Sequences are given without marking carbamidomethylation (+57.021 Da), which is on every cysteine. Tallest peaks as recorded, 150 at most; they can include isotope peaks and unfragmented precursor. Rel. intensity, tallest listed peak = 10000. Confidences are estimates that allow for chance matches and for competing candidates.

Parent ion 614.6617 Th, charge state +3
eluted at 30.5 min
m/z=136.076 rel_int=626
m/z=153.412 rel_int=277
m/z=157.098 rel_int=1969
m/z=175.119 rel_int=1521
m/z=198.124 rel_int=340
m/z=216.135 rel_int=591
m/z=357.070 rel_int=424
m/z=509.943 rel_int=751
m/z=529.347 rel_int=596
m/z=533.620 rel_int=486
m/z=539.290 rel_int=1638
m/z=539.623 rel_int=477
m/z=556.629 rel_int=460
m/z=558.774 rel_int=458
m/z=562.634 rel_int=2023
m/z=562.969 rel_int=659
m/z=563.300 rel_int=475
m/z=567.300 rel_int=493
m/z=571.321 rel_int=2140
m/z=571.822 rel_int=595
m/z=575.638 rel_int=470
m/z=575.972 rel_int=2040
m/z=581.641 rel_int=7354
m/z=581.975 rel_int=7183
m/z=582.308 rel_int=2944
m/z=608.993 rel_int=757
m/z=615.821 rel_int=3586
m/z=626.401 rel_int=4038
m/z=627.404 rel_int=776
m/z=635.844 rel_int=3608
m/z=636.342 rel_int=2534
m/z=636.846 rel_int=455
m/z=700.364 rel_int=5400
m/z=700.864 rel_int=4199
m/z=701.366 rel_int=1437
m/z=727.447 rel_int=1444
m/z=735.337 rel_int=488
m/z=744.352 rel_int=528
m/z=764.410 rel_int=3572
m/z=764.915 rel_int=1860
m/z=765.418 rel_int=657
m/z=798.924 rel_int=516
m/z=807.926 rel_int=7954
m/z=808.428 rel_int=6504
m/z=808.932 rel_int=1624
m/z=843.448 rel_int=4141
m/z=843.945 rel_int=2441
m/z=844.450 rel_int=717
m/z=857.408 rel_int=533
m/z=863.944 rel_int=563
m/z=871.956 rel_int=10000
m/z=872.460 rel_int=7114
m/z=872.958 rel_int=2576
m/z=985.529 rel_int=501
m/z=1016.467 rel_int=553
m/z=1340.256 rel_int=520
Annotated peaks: 871.956 = y15 2+ | 807.926 = y13 2+ | 581.641 = y15 3+ | 581.975 = y15 3+ 13C | 872.460 = y15 2+ 13C | 808.428 = y13 2+ 13C | 700.364 = y11 2+ | 700.864 = y11 2+ 13C | 843.448 = y14 2+ | 626.401 = y5 | 635.844 = y10 2+ | 764.410 = y12 2+ | 582.308 = y15 3+ 13C2 | 872.958 = y15 2+ 13C2 | 636.342 = y10 2+ 13C | 843.945 = y14 2+ 13C | 571.321 = y9 2+ | 562.634 = y14 3+ | 157.098 = b2 | 764.915 = y12 2+ 13C | 808.932 = y13 2+ 13C2 | 175.119 = y1 | 727.447 = y6 | 701.366 = y11 2+ 13C2 | 627.404 = y5 13C | 608.993 = precursor-NH3 3+ | 844.450 = y14 2+ 13C2 | 562.969 = y14 3+ 13C | 765.418 = y12 2+ 13C2 | 529.347 = y4 | 571.822 = y9 2+ 13C | 216.135 = int(SK) | 798.924 = y13-H2O 2+ | 985.529 = y8 | 563.300 = y14 3+ 13C2 | 636.846 = y10 2+ 13C2 | 198.124 = int(SK-H2O)
Top candidate: VGASKEEREETPIQLR [near certain, 99%]
Mods: none
Chemical formula: C77H132N24O28
Theoretical neutral mass: 1840.9643 Da
Backbone bonds with an ion: 12 of 15
Observed mass: 1840.963 Da

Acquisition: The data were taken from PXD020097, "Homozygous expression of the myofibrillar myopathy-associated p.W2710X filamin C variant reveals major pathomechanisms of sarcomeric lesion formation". This sample is of Mus musculus origin. The study examines homozygous knock-in mice carrying the myofibrillar myopathy-associated filamin C p.W2711X truncation to uncover mechanisms of sarcomeric lesion formation. Type I and type II fibers were laser-microdissected from soleus muscle of homozygous and wild-type mice and compared by label-free spectral-counting proteomics. Experimental condition: material: soleus muscle fiber sarcoplasm, laser-microdissected; extract: tryptic digest. Digest: trypsin. What were the spectra measured on? Q Exactive.